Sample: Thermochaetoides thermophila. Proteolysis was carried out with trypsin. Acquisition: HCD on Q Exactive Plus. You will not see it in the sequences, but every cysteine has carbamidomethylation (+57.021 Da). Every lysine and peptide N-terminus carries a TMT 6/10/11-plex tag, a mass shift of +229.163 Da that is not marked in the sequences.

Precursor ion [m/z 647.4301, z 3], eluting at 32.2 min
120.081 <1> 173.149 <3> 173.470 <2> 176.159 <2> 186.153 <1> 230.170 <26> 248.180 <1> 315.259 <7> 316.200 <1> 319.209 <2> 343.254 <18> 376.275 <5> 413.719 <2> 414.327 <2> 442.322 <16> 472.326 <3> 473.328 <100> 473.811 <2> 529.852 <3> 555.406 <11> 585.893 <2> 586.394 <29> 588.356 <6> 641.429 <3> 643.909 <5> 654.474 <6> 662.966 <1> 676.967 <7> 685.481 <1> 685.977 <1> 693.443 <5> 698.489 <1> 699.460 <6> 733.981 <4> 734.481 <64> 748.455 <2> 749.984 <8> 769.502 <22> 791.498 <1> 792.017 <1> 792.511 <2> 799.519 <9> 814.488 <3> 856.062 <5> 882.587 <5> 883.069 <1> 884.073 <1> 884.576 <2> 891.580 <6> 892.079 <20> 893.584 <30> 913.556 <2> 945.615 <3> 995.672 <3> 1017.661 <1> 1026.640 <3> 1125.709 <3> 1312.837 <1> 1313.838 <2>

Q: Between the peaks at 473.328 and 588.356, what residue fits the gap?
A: The distance between the peaks is 115.028, which fits the residue mass of aspartate (D), 115.027.

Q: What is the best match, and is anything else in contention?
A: LVLVDLIKDPK
Confidence: 99%

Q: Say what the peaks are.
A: intact tag at 230.170; a1 at 315.259; b1 at 343.254; y1 at 376.275; a2 at 414.327; b2 at 442.322; y2 at 473.328; y5 2+ at 529.852; b3 at 555.406; y6 2+ at 586.394; y3 at 588.356; parent-H2O 3+ at 641.429; y7 2+ at 643.909; b4 at 654.474; b8 2+ at 676.967; y8 2+ at 693.443; internal-DLIK at 699.460; b9 2+ at 734.481; y9 2+ at 749.984; b5 at 769.502; y10 2+ at 799.519; b6 at 882.587; y4 at 945.615; b7 at 995.672

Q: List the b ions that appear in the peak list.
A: b1, b2, b3, b4, b5, b6, b7, b8 and b9.

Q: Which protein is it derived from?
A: Phosphotransferase (CTHT_0014980, G0S1V6, Chaetomium thermophilum), residues 315 to 325.

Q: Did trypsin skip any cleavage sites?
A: Total missed: 1 (after K8).

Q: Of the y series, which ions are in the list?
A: y1, y2, y3, y4, y5, y6, y7, y8, y9 and y10.